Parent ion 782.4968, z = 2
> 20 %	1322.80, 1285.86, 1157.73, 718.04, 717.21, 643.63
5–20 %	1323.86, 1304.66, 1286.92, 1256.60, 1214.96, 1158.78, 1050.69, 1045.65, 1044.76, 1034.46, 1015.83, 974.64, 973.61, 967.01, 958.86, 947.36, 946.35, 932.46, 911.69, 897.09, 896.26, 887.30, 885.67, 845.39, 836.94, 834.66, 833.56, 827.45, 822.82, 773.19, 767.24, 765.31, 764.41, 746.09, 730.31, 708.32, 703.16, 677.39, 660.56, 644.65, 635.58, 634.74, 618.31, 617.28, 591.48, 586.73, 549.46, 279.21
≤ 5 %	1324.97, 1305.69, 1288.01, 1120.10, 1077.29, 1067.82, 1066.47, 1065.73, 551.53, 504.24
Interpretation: KLPPLPLTLALGAFL (99%)
Formula: C78H130N16O17
Calculated mass: 1562.9800 Da
Error: -0.6 ppm
Share of listed intensity explained: 47%
Cleavages seen: 7 of 14
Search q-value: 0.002
From protein: Mitochondrial import receptor subunit TOM40 homolog (TOMM40, O96008)
Protein's organism: Homo sapiens
Measured neutral mass: 1562.979 Da
Peptide ends: one end was not made by the enzyme
Residues the ladder does not order: K1-L2, P3-L5, P6-L9, G12-A13
Peak labels: b14++ at 717.21, b13++ at 643.63, y13 at 1322.80, b13 at 1285.86, b11 at 1157.73, b10 at 1044.76, b13 isotope at 1286.92, b5 at 549.46, y13 isotope at 1323.86, b11 isotope at 1158.78, b9 at 973.61, y6 at 591.48, b9 isotope at 974.64, b10 isotope at 1045.65, y2 at 279.21

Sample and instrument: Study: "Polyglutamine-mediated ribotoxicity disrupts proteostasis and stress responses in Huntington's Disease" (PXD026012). Organisms in this study: Homo sapiens and Mus musculus. The study asks how polyglutamine-expanded huntingtin disrupts translation, leading to ribosome pausing, collisions and eIF5A depletion in Huntington's disease models. Proteomics was done on isolated polysomes, including RNase-digested polysomes, and on detergent-resistant aggregate fractions from HD mouse brain and cultured cells. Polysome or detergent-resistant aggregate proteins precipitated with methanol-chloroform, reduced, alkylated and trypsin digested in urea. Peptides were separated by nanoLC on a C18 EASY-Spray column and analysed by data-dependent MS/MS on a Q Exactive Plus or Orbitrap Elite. Experimental condition: method: CID, ion trap MS/MS peak list (MaxQuant). Peptides were generated by digestion with trypsin. Fragments were measured at unit resolution, so match them within 0.5 m/z.